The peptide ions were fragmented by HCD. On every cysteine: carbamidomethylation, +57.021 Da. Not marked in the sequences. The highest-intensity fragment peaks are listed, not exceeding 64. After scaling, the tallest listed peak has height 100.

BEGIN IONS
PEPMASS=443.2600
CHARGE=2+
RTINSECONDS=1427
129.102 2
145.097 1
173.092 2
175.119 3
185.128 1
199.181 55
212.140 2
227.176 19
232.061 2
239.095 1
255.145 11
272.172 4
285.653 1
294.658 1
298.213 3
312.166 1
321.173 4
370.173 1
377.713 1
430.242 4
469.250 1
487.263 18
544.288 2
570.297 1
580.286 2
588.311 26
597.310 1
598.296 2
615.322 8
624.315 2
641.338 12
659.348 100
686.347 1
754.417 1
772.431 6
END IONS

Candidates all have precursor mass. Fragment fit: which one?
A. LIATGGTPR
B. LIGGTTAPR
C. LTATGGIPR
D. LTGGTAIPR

LIATGGTPR, labeled A. How many b and y ions match? 10 for A, 5 for B, 3 for C and 3 for D.

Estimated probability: 0.99
Peak assignments:
int. AT-CO: 145.097
int. AT: 173.092
y1: 175.119
int. IA: 185.128
a2: 199.181
b2: 227.176
y2-NH3: 255.145
y2: 272.172
y6-H2O²⁺: 285.653
y6²⁺: 294.658
b3: 298.213
y7-H2O²⁺: 321.173
y8-H2O²⁺: 377.713
y4: 430.242
y5-H2O: 469.250
y5: 487.263
y6-H2O: 570.297
y6: 588.311
y7-H2O: 641.338
y7: 659.348
y8-H2O: 754.417
y8: 772.431